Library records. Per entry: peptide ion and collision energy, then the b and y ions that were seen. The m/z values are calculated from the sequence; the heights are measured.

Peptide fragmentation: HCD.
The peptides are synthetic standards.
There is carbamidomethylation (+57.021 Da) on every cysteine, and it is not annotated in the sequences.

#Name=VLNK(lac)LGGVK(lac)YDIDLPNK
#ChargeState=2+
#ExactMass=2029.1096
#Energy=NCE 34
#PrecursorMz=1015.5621
m/e	rel. int.	Ion
147.113	0.06	y1
213.160	0.25	b2
261.156	0.13	y2
327.203	0.24	b3
358.208	1.00	y3
471.293	0.41	y4
527.319	0.53	b4
586.320	0.20	y5
640.403	0.06	b5
699.404	0.17	y6
814.430	0.13	y7
853.514	0.03	b8
977.494	0.20	y8
1177.610	0.18	y9
1276.678	0.05	y10
1333.700	0.13	y11
1390.721	0.54	y12
1503.805	0.16	y13
1703.921	0.04	y14

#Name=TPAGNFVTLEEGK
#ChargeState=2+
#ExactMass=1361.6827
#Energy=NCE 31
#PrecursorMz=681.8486
m/e	rel. int.	Ion
147.113	0.19	y1
199.108	0.81	b2
204.134	0.73	y2
270.145	0.42	b3
327.166	0.16	b4
333.177	0.39	y3
338.679	0.01	y6++
388.213	0.01	y7++
441.209	0.15	b5
461.748	0.01	y8++
462.219	0.38	y4
575.304	0.28	y5
582.798	0.01	y11++
588.278	0.11	b6
631.325	1.00	y12++
676.351	0.73	y6
687.346	0.10	b7
775.420	0.57	y7
788.394	0.05	b8
901.478	0.03	b9
922.488	0.40	y8
1030.520	0.05	b10
1036.531	0.22	y9
1093.552	0.61	y10
1159.563	0.03	b11
1164.589	0.63	y11
1216.584	0.01	b12
1261.642	0.04	y12

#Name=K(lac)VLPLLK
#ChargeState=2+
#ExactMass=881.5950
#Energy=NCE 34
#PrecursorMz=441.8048
m/e	rel. int.	Ion
147.113	0.49	y1
260.197	0.53	y2
300.192	0.55	b2
373.281	0.11	y3
413.276	0.42	b3
470.334	1.00	y4
510.329	0.12	b4
583.418	0.82	y5
623.413	0.12	b5
682.486	0.27	y6

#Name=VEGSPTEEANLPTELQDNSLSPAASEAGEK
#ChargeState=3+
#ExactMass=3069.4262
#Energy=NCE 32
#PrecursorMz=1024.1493
m/e	rel. int.	Ion
147.113	0.11	y1
167.092	0.01	y3++
229.118	0.06	b2
276.155	0.06	y2
286.140	0.01	b3
333.177	0.05	y3
373.172	0.05	b4
404.214	0.20	y4
430.211	0.11	y9++
470.225	0.02	b5
473.727	0.01	y10++
533.257	0.09	y5
620.289	0.19	y6
688.320	0.02	y14++
691.326	0.09	y7
700.315	0.05	b7
752.350	0.04	y15++
762.363	0.02	y8
829.357	0.03	b8
859.416	1.00	y9
900.395	0.14	b9
946.448	0.86	y10
972.463	0.35	y19++
1014.437	0.12	b10
1029.005	0.02	y20++
1059.532	0.24	y11
1127.521	0.50	b11
1146.564	0.07	y12
1260.607	0.05	y13
1325.622	0.01	b13
1375.634	0.11	y14
1421.665	0.02	y28++
1454.665	0.02	b14
1503.692	0.04	y15
1567.749	0.01	b15
1616.776	0.01	y16
1695.807	0.01	b16
1943.919	0.03	y19

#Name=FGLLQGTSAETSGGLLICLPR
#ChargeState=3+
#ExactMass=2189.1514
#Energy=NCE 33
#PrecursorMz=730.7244
m/e	rel. int.	Ion
175.119	0.39	y1
205.097	0.12	b2
272.172	0.23	y2
318.181	0.51	b3
385.256	0.15	y3
431.265	0.16	b4
545.286	0.81	y4
559.324	0.10	b5
658.370	1.00	y5
771.455	0.85	y6
884.539	0.09	y7
941.560	0.20	y8
998.582	0.46	y9
1004.505	0.09	b10
1085.614	0.27	y10
1186.661	0.09	y11
1306.627	0.20	b14

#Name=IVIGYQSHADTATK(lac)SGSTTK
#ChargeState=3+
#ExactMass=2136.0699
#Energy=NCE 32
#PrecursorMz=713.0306
m/e	rel. int.	Ion
147.113	0.25	y1
213.160	0.89	b2
248.160	0.09	y2
290.650	0.01	y6++
326.244	0.04	b3
349.208	0.04	y3
383.265	0.02	b4
390.709	0.02	y7++
436.240	0.01	y4
441.232	0.08	y8++
493.262	0.15	y5
527.275	0.05	y10++
580.294	0.34	y6
593.299	0.01	b11++
620.307	0.02	y12++
674.387	0.01	b6
688.836	0.11	y13++
732.352	0.09	y14++
779.399	0.01	b14++
780.410	0.16	y7
796.382	0.10	y15++
877.913	0.09	y16++
881.457	0.13	y8
906.424	0.73	y17++
945.466	0.07	b18++
952.495	0.04	y9
962.966	1.00	y18++
969.515	0.03	b9
1012.500	0.11	y19++
1053.542	0.08	y10
1084.542	0.02	b10
1168.569	0.17	y11
1185.590	0.01	b11
1239.606	0.19	y12
1256.627	0.01	b12
1376.665	0.08	y13
1463.697	0.05	y14

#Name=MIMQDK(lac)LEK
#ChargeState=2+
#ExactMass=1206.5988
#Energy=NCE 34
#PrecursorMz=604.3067
m/e	rel. int.	Ion
147.113	0.15	y1
245.132	0.33	b2
276.155	0.13	y2
389.239	0.09	y3
482.244	0.03	y7++
589.356	0.16	y4
704.383	0.28	y5
832.441	0.27	y6
963.482	1.00	y7
1076.566	0.12	y8

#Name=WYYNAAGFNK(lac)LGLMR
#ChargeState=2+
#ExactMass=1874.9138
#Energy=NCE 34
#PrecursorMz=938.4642
m/e	rel. int.	Ion
175.119	0.33	y1
306.159	0.12	y2
350.150	0.41	b2
419.243	0.06	y3
476.265	0.32	y4
513.213	0.09	b3
589.349	0.20	y5
627.256	0.03	b4
698.293	0.06	b5
789.465	0.09	y6
903.508	0.30	y7
1050.576	0.18	y8
1107.598	1.00	y9
1178.635	0.90	y10
1249.672	0.43	y11
1363.715	0.53	y12
1526.778	0.52	y13
1689.842	0.07	y14
1701.809	0.02	b14

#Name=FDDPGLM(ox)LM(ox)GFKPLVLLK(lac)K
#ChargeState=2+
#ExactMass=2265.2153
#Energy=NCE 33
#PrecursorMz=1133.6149
m/e	rel. int.	Ion
147.113	0.16	y1
263.103	0.08	b2
347.229	1.00	y2
378.130	0.19	b3
460.313	0.30	y3
532.204	0.18	b5
573.397	0.30	y4
645.288	0.17	b6
672.465	0.11	y5
792.323	0.14	b7
882.602	0.35	y7
905.407	0.07	b8
945.054	0.06	y16++
1010.697	0.12	y8
1214.787	0.15	y10
1361.823	0.04	y11
1474.907	0.04	y12

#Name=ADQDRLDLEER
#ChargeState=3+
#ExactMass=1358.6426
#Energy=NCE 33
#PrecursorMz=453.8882
m/e	rel. int.	Ion
175.119	0.64	y1
187.071	0.19	b2
273.648	0.01	y4++
304.162	0.69	y2
315.130	0.01	b3
430.157	0.01	b4
433.204	0.28	y3
465.754	0.35	y7++
523.267	0.33	y8++
546.288	0.48	y4
586.258	0.05	b5
587.297	1.00	y9++
593.273	0.01	b10++
644.810	0.76	y10++
661.315	0.25	y5
774.399	0.14	y6
814.369	0.10	b7
927.453	0.01	b8

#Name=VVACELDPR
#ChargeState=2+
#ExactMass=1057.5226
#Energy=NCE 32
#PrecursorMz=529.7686
m/e	rel. int.	Ion
175.119	0.21	y1
199.144	0.23	b2
270.181	0.04	b3
272.172	1.00	y2
387.199	0.01	y3
395.182	0.03	y6++
430.212	0.02	b4
430.700	0.01	y7++
480.234	0.01	y8++
500.283	0.03	y4
559.254	0.01	b5
629.325	0.06	y5
672.339	0.01	b6
787.365	0.01	b7
789.356	0.06	y6
860.393	0.35	y7
959.461	0.03	y8

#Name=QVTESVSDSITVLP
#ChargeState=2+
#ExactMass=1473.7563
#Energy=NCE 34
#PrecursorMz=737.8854
m/e	rel. int.	Ion
116.071	1.00	y1
228.134	0.53	b2
229.155	0.83	y2
329.182	0.19	b3
545.257	0.15	b5
644.325	0.25	b6
731.357	0.15	b7
846.384	0.36	b8
933.416	0.43	b9
1046.500	0.06	b10

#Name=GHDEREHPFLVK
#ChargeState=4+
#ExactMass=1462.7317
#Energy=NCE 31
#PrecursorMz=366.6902
m/e	rel. int.	Ion
147.113	0.79	y1
195.088	0.58	b2
246.181	0.26	y2
287.791	0.01	b7+++
302.197	1.00	y5++
310.115	0.69	b3
359.265	0.16	y3
362.654	0.10	b6++
369.165	0.09	b9+++
385.549	0.21	y9+++
431.184	0.53	b7++
479.710	0.17	b8++
506.334	0.47	y4
553.244	0.48	b9++
595.258	0.05	b5
724.301	0.13	b6
861.360	0.07	b7

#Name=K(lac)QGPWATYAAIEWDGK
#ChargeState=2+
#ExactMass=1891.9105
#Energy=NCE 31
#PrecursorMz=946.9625
m/e	rel. int.	Ion
147.113	1.00	y1
204.134	0.42	y2
319.161	0.26	y3
329.182	0.38	b2
386.203	0.39	b3
483.256	0.04	b4
505.241	0.46	y4
577.280	0.05	y10++
634.283	0.30	y5
669.336	0.27	b5
747.367	0.27	y6
782.875	0.04	y14++
787.886	0.02	b13++
818.404	0.55	y7
889.441	0.41	y8
1052.505	0.25	y9
1075.521	0.03	b9
1153.552	0.22	y10
1224.589	0.26	y11
1259.642	0.02	b11
1388.684	0.03	b12
1410.669	0.01	y12
1507.722	0.04	y13
1564.743	0.09	y14
1574.764	0.02	b13